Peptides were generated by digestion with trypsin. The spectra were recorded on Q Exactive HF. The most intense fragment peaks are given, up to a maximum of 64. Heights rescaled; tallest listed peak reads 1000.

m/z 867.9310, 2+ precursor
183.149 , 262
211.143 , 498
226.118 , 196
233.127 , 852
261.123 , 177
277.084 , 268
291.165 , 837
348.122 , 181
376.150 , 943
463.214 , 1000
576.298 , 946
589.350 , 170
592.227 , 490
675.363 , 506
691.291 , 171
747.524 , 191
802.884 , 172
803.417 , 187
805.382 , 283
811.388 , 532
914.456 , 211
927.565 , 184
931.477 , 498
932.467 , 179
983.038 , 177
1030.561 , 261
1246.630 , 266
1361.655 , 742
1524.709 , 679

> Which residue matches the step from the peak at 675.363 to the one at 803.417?
It works out to 128.054, which fits glutamine (Q) (residue mass 128.059).

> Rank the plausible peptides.
IPYDTDVQQVLGDGSK
ID confidence: 0.99

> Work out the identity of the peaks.
463.214 = y5 | 576.298 = y6 | 376.150 = int. PYD | 233.127 = int. PY-CO | 291.165 = y3 | 1361.655 = y13 | 1524.709 = y14 | 811.388 = y15++ | 675.363 = y7 | 211.143 = b2 | 931.477 = y9 | 592.227 = int. PYDTD | 1246.630 = y12 | 183.149 = a2 | 1030.561 = y10 | 914.456 = y9-NH3 | 803.417 = y8 | 261.123 = int. PY | 802.884 = y15-NH3++ | 691.291 = int. PYDTDV

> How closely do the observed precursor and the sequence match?
+0.1 ppm, based on a calculated m/z of 867.9309.